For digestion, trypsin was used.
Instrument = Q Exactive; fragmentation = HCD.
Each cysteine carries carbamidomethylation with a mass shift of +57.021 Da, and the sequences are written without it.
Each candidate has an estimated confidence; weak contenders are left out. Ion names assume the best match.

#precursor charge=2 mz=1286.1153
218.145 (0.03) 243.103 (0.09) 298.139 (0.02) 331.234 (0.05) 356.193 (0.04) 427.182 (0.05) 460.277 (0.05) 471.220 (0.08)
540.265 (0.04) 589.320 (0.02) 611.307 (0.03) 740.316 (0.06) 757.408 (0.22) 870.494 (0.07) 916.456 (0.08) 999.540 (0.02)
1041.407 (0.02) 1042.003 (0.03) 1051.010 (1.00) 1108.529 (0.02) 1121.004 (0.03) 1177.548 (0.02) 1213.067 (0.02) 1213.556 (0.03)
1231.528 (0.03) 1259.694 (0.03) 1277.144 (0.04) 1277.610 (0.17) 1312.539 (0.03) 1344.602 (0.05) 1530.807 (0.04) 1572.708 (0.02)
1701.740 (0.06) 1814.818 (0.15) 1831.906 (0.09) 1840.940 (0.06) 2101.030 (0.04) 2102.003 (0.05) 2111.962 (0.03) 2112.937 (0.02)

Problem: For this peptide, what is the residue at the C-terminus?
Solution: Lysine, written K.

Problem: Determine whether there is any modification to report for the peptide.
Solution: No reportable modification.

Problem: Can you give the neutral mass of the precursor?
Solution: The value is 2570.216 Da, the product of (m/z − 1.00728) and 2.

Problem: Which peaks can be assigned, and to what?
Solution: y3 (331.234) | y4 (460.277) | y5 (589.320) | y7 (757.408) | y8 (870.494) | y9 (999.540) | y11 (1259.694) | y13 (1530.807) | y16 (1831.906) | y16++ (916.456) | y19 (2101.030) | y19++ (1051.010) | y20++ (1108.529) | b3 (356.193) | b4 (471.220) | b7 (740.316) | b10 (1041.407) | b12 (1312.539) | b14 (1572.708) | b15 (1701.740) | b16 (1814.818) | b19 (2111.962) | b20++ (1121.004) | b21++ (1177.548) | b22++ (1213.067) | y19-H2O++ (1042.003) | p-NH3++ (1277.610) | int. PAE (298.139) | int. PAEE (427.182) | int. PAEEL (540.265) | int. PAEELA (611.307)

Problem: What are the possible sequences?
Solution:
1) NQIDPGDGEDRDLFELPAEELAK	99%

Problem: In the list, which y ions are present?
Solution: y3, y4, y5, y7, y8, y9, y11, y13, y16, y19 and y20.